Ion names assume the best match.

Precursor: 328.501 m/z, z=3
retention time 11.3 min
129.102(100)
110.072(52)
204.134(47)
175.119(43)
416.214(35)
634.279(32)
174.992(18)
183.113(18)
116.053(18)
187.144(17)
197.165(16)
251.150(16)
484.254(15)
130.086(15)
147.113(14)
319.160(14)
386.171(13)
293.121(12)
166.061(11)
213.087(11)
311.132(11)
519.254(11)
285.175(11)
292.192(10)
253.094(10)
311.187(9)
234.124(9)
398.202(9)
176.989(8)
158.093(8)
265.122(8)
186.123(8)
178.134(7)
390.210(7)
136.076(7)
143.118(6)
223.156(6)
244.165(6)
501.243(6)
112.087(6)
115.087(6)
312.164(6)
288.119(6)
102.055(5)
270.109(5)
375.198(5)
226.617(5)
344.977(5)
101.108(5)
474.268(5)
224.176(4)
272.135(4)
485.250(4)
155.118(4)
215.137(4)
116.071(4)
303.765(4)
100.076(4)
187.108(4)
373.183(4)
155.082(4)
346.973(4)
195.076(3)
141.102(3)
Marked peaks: 175.119 y1 +R, 390.210 y3 +TN, 519.254 y4 +E, 634.279 y5 +D, 386.171 y6++ +H, 158.093 y1-NH3, 272.135 y2-NH3, 373.183 y3-NH3, 501.243 y4-H2O, 102.055 imm(E), 110.072 imm(H), 112.087 imm(R-NH3)
Proposed peptide: VLHDETNR (0.99)
Mods: none | Theoretical neutral mass: 982.4832 Da | Explained intensity: 24% | Bond coverage: 5 of 7 | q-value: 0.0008 | From protein: Probable cytochrome P450 4s3 (Cyp4s3, Q9VXY0) | Precursor neutral mass: 982.481 Da | Residues the ladder does not order: V1-L2, T6-N7

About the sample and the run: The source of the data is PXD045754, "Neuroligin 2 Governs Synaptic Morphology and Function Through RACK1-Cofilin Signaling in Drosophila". Derived from Drosophila melanogaster. Conditions of this sample: extract: affinity pull-down. Digestion enzyme: trypsin. Note that the data were acquired on Q Exactive with HCD fragmentation.